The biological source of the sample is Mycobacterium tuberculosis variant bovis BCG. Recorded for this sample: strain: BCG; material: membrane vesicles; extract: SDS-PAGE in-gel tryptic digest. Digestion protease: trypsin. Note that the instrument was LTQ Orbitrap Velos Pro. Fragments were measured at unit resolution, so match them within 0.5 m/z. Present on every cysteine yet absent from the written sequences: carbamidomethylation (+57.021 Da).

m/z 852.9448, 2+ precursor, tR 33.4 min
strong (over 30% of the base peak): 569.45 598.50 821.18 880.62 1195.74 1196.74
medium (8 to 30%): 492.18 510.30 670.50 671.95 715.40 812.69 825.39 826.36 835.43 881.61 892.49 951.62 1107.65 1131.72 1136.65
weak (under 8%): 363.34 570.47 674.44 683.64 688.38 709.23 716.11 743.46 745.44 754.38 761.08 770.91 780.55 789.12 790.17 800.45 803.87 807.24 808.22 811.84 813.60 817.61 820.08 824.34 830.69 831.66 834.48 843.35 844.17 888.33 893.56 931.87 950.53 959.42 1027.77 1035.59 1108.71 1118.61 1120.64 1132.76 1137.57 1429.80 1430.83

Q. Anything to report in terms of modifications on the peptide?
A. Yes, the following: oxidation on M4 and oxidation on M6.

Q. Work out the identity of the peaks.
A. {"y5": 569.45, "y6": 670.50, "y8": 880.62, "y9": 951.62, "y11": 1195.74, "y11^2": 598.50, "y12^2": 671.95, "y13": 1429.80, "y13^2": 715.40, "b3": 363.34, "b4": 510.30, "b6": 754.38, "b7": 825.39, "b9": 1035.59, "b10": 1136.65, "b4-H2O": 492.18, "b10-H2O": 1118.61, "parent-H2O^2": 844.17, "y5 isotope": 570.47, "b7 isotope": 826.36, "y8 isotope": 881.61, "b10 isotope": 1137.57, "y11 isotope": 1196.74, "y13 isotope": 1430.83}

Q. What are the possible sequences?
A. FQSM[Oxidation]PM[Oxidation]APLTPLLAR, high, 99%

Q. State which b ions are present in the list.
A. b3, b4, b6, b7, b9 and b10.